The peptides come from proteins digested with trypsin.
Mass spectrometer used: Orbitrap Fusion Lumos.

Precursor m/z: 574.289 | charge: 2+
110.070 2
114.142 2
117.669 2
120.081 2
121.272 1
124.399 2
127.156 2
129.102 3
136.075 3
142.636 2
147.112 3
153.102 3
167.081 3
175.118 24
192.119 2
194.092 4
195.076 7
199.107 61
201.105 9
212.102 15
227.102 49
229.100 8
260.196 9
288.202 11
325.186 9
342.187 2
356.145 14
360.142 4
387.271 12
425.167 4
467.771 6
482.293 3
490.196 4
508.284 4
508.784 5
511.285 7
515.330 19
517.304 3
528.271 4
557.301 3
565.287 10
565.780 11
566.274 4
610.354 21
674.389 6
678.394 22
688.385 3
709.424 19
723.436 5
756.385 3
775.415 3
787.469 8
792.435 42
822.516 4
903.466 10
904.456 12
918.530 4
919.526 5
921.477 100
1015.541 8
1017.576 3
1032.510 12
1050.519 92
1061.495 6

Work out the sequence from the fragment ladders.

The neutral mass is 1146.563 Da for the 2+ precursor at m/z 574.289.

Start at 19.018 (water plus a proton) and follow the y series from the C-terminus:
y1 175.118: +156.100 = R
y2 288.202: +113.084 = L/I
y3 387.271: +99.069 = V
y4 515.330: +128.059 = Q
y5 678.394: +163.064 = Y
y6 792.435: +114.041 = N
y7 921.477: +129.042 = E
y8 1050.519: +129.042 = E
Beyond the last y ion, up to the whole peptide (MH+): 97.05 = P

b ions, from the N-terminus, starting at a proton (1.007):
b2 227.102: +226.095 = a gap, perhaps E + P
b3 356.145: +129.043 = E

Record: peptide PEENYQVLR, matched; mass 1146.567 Da, calculated. Telling L from I takes more than these masses.

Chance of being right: 0.99
Peak annotations:
| m/z | ion |
|---|---|
| 136.075 | Y immonium |
| 175.118 | y1 |
| 199.107 | a2 |
| 227.102 | b2 |
| 288.202 | y2 |
| 356.145 | b3 |
| 387.271 | y3 |
| 515.330 | y4 |
| 565.287 | precursor-H2O++ |
| 565.780 | precursor-NH3++ |
| 678.394 | y5 |
| 775.415 | y6-NH3 |
| 792.435 | y6 |
| 903.466 | y7-H2O |
| 904.456 | y7-NH3 |
| 921.477 | y7 |
| 1032.510 | y8-H2O |
| 1050.519 | y8 |